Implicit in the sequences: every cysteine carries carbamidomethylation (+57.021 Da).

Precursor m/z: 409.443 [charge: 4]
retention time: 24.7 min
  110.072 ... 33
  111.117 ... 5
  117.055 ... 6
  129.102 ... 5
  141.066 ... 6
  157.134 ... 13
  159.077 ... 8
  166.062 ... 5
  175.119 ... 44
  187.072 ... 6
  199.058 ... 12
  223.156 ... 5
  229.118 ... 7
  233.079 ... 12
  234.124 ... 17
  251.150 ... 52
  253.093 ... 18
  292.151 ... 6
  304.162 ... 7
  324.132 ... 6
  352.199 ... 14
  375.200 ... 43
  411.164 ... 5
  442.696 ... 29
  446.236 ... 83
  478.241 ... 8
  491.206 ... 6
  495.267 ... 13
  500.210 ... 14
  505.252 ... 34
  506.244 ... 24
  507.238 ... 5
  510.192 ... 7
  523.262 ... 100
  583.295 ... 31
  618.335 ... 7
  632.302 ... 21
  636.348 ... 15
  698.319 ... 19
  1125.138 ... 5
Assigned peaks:
- y1 +R, 175.119
- y2 +E, 304.162
- y3 +A, 375.200
- y4 +A, 446.236
- y5 +H, 583.295
- y5++, 292.151
- y6 +D, 698.319
- y8++ +GE, 442.696
- y9++ +D, 500.210
- b2 +LH, 251.150
- b3 +T, 352.199
- b5 +GN, 523.262
- b6 +L, 636.348
- y9-H2O++, 491.206
- b5-H2O, 505.252
- b6-H2O, 618.335
- a2, 223.156
- a5, 495.267
- int. TG-H2O, 141.066
- int. TG, 159.077
- int. GE, 187.072
- int. LD, 229.118
- int. DH, 253.093
- int. DHA, 324.132
- imm. H, 110.072
Potential peptides: {"LHTGNLDGEDHAAER": "99%"}
Molecular formula: C66H103N23O26
Bonds covered: 11 of 14
Organism: Homo sapiens

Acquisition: Biological source: Homo sapiens. Ion dissociation was performed by HCD.